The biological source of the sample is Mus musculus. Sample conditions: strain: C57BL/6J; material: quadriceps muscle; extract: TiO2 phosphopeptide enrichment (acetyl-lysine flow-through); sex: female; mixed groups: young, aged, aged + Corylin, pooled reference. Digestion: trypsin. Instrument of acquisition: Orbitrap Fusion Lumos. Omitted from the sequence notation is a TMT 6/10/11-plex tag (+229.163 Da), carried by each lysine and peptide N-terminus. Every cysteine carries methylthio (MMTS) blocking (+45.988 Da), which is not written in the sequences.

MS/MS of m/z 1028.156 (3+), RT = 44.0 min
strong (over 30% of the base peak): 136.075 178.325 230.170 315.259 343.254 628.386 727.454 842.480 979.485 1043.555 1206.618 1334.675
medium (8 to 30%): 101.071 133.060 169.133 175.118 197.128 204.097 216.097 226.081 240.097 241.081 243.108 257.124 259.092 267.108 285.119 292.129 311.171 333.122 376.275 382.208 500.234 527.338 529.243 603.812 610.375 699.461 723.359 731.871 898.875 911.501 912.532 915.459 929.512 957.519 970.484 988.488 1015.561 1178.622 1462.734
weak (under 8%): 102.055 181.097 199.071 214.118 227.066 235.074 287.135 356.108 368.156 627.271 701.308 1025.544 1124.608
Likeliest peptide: IPSTVDSNYQQSSVNQPVNAM(ox)SSQAAN
Estimated confidence: 85%
Runners-up: -
Modified residues: oxidation on M21; Explained intensity: 69%; Bonds covered: 12 of 26; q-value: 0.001; Taxon: Mus musculus; Specificity: one end was not made by the enzyme; Order not shown by the fragments: P2-S3, S12-A25
Annotation:
343.254  b1
1043.555  b8
230.170  tag ion
842.480  b6
1206.618  b9
727.454  b5
136.075  Y immonium
628.386  b4
1334.675  b10
315.259  a1
133.060  y1
929.512  b7
382.208  internal PVNA
311.171  internal PVN
243.108  internal NQ
216.097  internal QS
292.129  internal YQ
610.375  b4-H2O
1178.622  a9
101.071  Q immonium
527.338  b3
529.243  internal PVNAM(ox)
1462.734  b11
204.097  y2
911.501  b7-H2O
257.124  y3-H2O
333.122  internal NAM(ox)
1015.561  a8
500.234  internal PSTVD
197.128  internal PV
699.461  a5
169.133  internal PV-CO
235.074  internal M(ox)S
287.135  internal SQA
214.118  internal VN
1025.544  b8-H2O